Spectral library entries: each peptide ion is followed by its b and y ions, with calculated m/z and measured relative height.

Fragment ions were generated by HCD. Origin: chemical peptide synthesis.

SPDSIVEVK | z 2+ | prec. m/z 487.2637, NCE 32
147.113 260 y1
185.092 340 b2
246.181 390 y2
300.119 240 b3
375.224 160 y3
387.151 100 b4
443.748 999 y8++
474.292 280 y4
500.235 50 b5
587.376 130 y5
599.304 30 b6
674.408 350 y6
728.346 40 b7
789.435 629 y7
886.488 60 y8

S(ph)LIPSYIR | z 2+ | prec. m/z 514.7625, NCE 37
175.119 100 y1
281.090 60 b2
288.203 20 y2
318.179 110 y5++
394.174 60 b3
451.266 30 y3
538.298 100 y4
635.351 999 y5
748.435 40 y6

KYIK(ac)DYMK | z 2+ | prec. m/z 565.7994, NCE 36
147.113 820 y1
278.153 538 y2
292.166 179 b2
345.695 51 b5++
405.250 179 b3
427.226 51 b6++
441.217 692 y3
556.244 589 y4
575.355 128 b4
690.382 589 b5
726.349 999 y5
839.433 999 y6
853.445 256 b6
984.486 77 b7
1002.496 871 y7

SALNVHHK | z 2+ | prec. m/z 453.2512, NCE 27
147.113 147 y1
159.076 529 b2
272.160 147 b3
284.172 382 y2
317.675 88 y5++
374.217 999 y6++
386.203 118 b4
409.735 323 y7++
421.231 323 y3
485.272 88 b5
520.299 264 y4
622.331 176 b6
634.342 881 y5
747.426 764 y6
759.390 118 b7
818.463 29 y7

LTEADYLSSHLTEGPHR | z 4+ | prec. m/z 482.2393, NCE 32
175.119 290 y1
205.119 70 y3++
215.139 430 b2
233.630 140 y4++
409.231 200 y3
466.252 659 y4
473.746 509 y8++
517.262 240 y9++
530.246 40 b5
560.778 999 y10++
595.295 310 y5
617.320 919 y11++
696.342 829 y6
698.852 569 y12++
756.365 569 y13++
791.884 639 y14++
809.426 619 y7
856.405 50 y15++
946.485 260 y8
1033.517 150 y9
1120.549 250 y10

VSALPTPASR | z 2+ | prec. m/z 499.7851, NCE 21
187.108 50 b2
258.145 210 b3
314.674 110 y6++
371.229 290 b4
430.241 20 y4
450.251 10 y9++
531.289 20 y5
628.341 999 y6
741.425 40 y7
812.462 70 y8
899.495 20 y9

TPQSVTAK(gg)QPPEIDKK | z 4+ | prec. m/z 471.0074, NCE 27
138.108 120 y2++
147.113 160 y1
199.108 120 b2
252.163 100 y4++
275.208 350 y2
327.166 40 b3
365.211 90 y6++
390.235 190 y3
399.559 80 y9+++
413.737 999 y7++
414.198 140 b4
423.238 110 y10+++
456.921 90 y11+++
464.248 60 b8++
477.766 80 y8++
503.319 290 y4
513.267 290 b5
528.278 180 b9++
576.804 50 b10++
593.992 210 y15+++
598.835 180 y9++
632.361 230 y5
634.354 270 y10++
684.878 260 y11++
689.852 40 b12++
729.414 480 y6
777.928 60 y13++
826.467 699 y7
927.489 30 b8
954.525 80 y8
1055.548 30 b9

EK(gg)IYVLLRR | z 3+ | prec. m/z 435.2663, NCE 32
175.119 80 y1
279.198 30 y4++
328.732 50 y5++
410.264 999 y6++
444.304 20 y3
466.806 519 y7++
557.388 20 y4
587.875 20 y8++
656.457 10 y5
819.520 10 y6

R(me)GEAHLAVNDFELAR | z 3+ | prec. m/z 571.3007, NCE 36
175.119 100 y1
246.156 30 y2
283.146 999 b5++
339.688 430 b6++
357.188 90 b3
359.240 100 y3
375.206 340 b7++
424.741 30 b8++
428.225 370 b4
481.762 20 b9++
488.283 70 y4
539.275 60 b10++
565.284 699 b5
635.351 270 y5
677.331 10 b12++
678.368 40 b6
749.405 40 b7
750.378 140 y6
864.421 310 y7
963.489 230 y8
1034.526 250 y9
1147.611 50 y10

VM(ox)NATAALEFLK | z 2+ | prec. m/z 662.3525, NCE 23
147.113 100 y1
247.111 889 b2
260.197 80 y2
361.154 220 b3
407.265 120 y3
432.191 490 b4
533.239 100 b5
536.308 120 y4
604.276 80 b6
612.818 500 y11++
649.392 120 y5
675.313 40 b7
720.429 220 y6
788.397 30 b8
791.466 300 y7
892.514 649 y8
917.440 30 b9
963.551 200 y9
1064.508 30 b10
1077.594 999 y10
1177.592 30 b11
1224.629 20 y11